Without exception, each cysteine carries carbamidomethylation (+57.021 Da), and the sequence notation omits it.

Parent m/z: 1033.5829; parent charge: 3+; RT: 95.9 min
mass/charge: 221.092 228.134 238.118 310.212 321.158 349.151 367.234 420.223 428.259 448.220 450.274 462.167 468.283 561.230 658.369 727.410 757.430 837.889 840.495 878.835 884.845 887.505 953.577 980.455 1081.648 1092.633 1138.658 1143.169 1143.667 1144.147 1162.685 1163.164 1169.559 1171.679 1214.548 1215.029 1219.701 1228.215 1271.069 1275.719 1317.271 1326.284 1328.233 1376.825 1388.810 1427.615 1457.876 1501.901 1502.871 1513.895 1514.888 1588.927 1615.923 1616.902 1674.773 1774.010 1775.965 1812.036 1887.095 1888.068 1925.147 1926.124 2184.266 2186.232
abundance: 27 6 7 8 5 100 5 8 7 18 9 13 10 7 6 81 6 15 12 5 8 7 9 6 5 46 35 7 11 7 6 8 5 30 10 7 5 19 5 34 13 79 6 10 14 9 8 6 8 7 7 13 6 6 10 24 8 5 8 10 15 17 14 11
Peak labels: b2 = 221.09; internal-QV = 228.13; internal-PVL = 310.21; a3 = 321.16; b3 = 349.15; internal-PVLG = 367.23; y4 = 428.26; b4 = 448.22; y9-H2O++ = 468.28; y7 = 727.41; b7 = 757.43; y8 = 840.50; y17++ = 887.51; y9 = 953.58; y10 = 1081.65; y21++ = 1092.63; y11 = 1138.66; y22++ = 1143.17; y22++ iso1 = 1143.67; y23-H2O++ = 1162.69; y23-NH3++ = 1163.16; y23++ = 1171.68; y24-NH3++ = 1219.70; y24++ = 1228.22; y12 = 1275.72; y26-H2O++ = 1317.27; y26++ = 1326.28; y13 = 1388.81; y14 = 1501.90; y15 = 1588.93; y17 = 1774.01; y18 = 1887.10; y21 = 2184.27
Suggested sequence: GYQVPVLGTPSLLGQSLLHGQLIPTTGPVR
Conf.: 99%
Bonds covered: 19 of 29
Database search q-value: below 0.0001
Taxon: Homo sapiens

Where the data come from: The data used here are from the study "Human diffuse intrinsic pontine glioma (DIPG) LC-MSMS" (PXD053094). organism=Homo sapiens. The sample: material: anti-Flag immunoprecipitate from whole-cell lysate; extract: Flag affinity pull-down, SDS-PAGE gel bands. The enzyme used for digestion was trypsin. The instrument was Q Exactive HF, and the fragmentation method was HCD.